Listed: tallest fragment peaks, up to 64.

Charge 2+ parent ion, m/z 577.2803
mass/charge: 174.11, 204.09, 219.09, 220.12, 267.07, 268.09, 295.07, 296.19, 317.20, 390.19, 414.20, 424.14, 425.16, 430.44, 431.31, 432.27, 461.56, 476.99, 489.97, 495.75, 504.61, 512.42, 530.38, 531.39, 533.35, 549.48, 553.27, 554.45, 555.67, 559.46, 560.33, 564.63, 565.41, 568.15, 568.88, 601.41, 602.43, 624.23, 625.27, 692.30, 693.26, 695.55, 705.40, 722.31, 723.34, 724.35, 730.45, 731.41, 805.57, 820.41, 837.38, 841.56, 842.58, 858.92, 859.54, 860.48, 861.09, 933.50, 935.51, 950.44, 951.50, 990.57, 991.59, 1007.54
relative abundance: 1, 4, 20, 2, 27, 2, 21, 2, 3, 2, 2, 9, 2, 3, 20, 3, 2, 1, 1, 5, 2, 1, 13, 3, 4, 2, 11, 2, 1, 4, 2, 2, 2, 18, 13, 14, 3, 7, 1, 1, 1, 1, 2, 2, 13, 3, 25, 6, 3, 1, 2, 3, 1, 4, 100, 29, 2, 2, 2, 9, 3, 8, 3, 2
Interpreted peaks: 204.09 (y2 +GK); 317.20 (y3 +I); 431.31 (y4 +N); 530.38 (y5 +V); 601.41 (y6 +A); 730.45 (y7 +E); 859.54 (y8 +E); 430.44 (y8 2+); 990.57 (y9 +M); 495.75 (y9 2+); 295.07 (b2 +YM); 424.14 (b3 +E); 553.27 (b4 +E); 624.23 (b5 +A); 723.34 (b6 +V); 837.38 (b7 +N); 950.44 (b8 +I); 414.20 (y4-NH3); 841.56 (y8-H2O); 267.07 (a2); 568.15 (p-H2O 2+); 425.16 (b3 isotope); 432.27 (y4 isotope); 531.39 (y5 isotope); 554.45 (b4 isotope); 602.43 (y6 isotope); 625.27 (b5 isotope); 724.35 (b6 isotope); 731.41 (y7 isotope); 842.58 (y8-H2O isotope); 860.48 (y8 isotope); 951.50 (b8 isotope); 991.59 (y9 isotope)
Sequences that fit: {"YMEEAVNIGK": 0.99}
Elemental formula: C50H80N12O17S | Theoretical neutral mass: 1152.5485 Da | Mass error: -2.1 ppm | Matched intensity: 81% | Bonds covered: 8 of 9 | Organism: Clostridioides difficile | Order not shown by the fragments: G9-K10

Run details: The sample material stems from Clostridioides difficile 630. Digestion enzyme: trypsin. Which instrument and fragmentation? LTQ Orbitrap Velos and CID. MS2 resolution: low (0.5 m/z tolerance).